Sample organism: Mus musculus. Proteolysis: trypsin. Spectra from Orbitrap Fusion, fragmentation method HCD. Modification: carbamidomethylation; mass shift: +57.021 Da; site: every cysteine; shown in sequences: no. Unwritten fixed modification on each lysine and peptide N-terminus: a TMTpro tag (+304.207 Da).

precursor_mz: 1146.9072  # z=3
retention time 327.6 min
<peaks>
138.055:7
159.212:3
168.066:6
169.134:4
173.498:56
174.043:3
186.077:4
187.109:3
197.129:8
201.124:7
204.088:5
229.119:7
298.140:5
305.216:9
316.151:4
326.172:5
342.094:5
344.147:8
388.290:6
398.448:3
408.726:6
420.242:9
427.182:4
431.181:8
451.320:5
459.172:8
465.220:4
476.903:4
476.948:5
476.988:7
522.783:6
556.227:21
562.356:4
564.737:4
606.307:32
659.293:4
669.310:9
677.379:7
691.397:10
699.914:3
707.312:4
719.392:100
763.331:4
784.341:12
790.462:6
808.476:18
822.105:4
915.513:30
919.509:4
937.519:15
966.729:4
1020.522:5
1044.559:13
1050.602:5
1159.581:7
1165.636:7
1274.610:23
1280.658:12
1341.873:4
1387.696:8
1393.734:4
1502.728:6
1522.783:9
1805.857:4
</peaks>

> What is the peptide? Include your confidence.
1. DGELPVEDDIDLSDVELDDLEKDEL - confident, 99%

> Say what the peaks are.
PV-CO internal: 169.134
PV internal: 197.129
LS internal: 201.124
VE internal: 229.119
DLS-H2O internal: 298.140
cleaved tag: 305.216
DLS internal: 316.151
PVE internal: 326.172
VED internal: 344.147
b1: 420.242
DLSD internal: 431.181
VEDD internal: 459.172
PVEDD internal: 556.227
EK internal: 562.356
b3: 606.307
PVEDDI internal: 669.310
EKD internal: 677.379
a4: 691.397
b4: 719.392
y4-H2O: 790.462
y4: 808.476
b6: 915.513
y5-H2O: 919.509
y5: 937.519
b7: 1044.559
y6: 1050.602
b8: 1159.581
y7: 1165.636
b9: 1274.610
y8: 1280.658
b10: 1387.696
y9: 1393.734
b11: 1502.728
y10: 1522.783

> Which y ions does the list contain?
y4, y5, y6, y7, y8, y9 and y10.